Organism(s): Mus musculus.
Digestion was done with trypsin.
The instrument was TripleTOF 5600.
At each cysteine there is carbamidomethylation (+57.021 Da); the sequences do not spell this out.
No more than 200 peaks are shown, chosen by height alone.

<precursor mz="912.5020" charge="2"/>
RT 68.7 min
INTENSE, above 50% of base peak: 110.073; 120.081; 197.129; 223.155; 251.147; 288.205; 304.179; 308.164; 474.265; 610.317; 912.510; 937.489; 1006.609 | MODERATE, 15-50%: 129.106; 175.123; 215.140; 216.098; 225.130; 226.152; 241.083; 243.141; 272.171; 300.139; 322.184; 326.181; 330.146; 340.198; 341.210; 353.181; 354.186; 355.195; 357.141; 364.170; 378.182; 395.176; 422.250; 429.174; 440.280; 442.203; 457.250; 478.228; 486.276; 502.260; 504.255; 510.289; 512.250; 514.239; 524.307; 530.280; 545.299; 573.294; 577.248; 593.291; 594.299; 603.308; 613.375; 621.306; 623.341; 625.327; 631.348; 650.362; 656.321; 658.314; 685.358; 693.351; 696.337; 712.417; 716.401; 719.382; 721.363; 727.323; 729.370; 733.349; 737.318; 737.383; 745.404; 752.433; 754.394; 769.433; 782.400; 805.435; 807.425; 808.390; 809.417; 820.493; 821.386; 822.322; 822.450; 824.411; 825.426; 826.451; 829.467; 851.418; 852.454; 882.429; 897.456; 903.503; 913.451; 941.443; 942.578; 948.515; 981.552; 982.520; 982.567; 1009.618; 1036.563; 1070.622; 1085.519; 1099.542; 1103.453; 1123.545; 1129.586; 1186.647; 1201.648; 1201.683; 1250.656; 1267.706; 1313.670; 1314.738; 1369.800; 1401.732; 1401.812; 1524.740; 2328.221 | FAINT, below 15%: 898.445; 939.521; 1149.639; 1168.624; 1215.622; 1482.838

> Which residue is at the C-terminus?
Arginine [R].

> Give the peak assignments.
| m/z | ion |
|---|---|
| 474.265 | y4 |
| 603.308 | y5 |
| 716.401 | y6 |
| 829.467 | y7 |
| 942.578 | y8 |
| 1070.622 | y9 |
| 1201.648 | y10 |
| 1314.738 | y11 |
| 251.147 | b2 |
| 322.184 | b3 |
| 623.341 | b6 |
| 754.394 | b7 |
| 882.429 | b8 |
| 304.179 | b3-H2O |
| 223.155 | a2 |
| 903.503 | precursor-H2O²⁺ |
| 110.073 | Imm-H |

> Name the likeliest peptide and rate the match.
HLATSLMQLLLEAEVR
Match confidence: 99%

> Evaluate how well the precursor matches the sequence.
Calc. m/z 912.5060, error -4.4 ppm.

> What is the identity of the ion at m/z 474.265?
m/z 474.265 is assigned as y4, that is, the last 4 residues (AEVR), charge 1+.